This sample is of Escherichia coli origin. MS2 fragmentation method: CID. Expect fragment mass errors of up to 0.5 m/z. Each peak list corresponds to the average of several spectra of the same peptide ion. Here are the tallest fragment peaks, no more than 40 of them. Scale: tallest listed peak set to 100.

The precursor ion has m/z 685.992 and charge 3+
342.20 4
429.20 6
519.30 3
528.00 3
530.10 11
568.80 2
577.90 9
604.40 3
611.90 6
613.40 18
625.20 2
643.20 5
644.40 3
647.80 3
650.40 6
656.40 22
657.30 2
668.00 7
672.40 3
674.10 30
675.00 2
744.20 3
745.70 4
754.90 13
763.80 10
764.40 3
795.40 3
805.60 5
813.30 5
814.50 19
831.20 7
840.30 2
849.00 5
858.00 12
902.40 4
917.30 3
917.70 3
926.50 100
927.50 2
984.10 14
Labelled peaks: 926.50 -> b18 2+, 656.40 -> b19 3+ or b13 2+, 814.50 -> b16 2+, 613.40 -> b12 2+, 984.10 -> b19 2+, 754.90 -> b15-H2O 2+, 858.00 -> b17 2+, 530.10 -> y5, 763.80 -> b15 2+, 577.90 -> b11 2+, 831.20 -> y8, 429.20 -> y4, 643.20 -> y6, 813.30 -> y8-H2O, 342.20 -> y3, 902.40 -> y9, 744.20 -> y7, 625.20 -> y6-H2O
Match: THAPVDFDTAVASTITSHDA - 0.99
Modifications: none; Calculated mass: 2054.9545 Da; Intensity explained: 72%; Bonds covered: 9 of 19; Source protein: Formate acetyltransferase 1 (pflB, P09373); Taxon: Escherichia coli; Residues the ladder does not order: T1-V11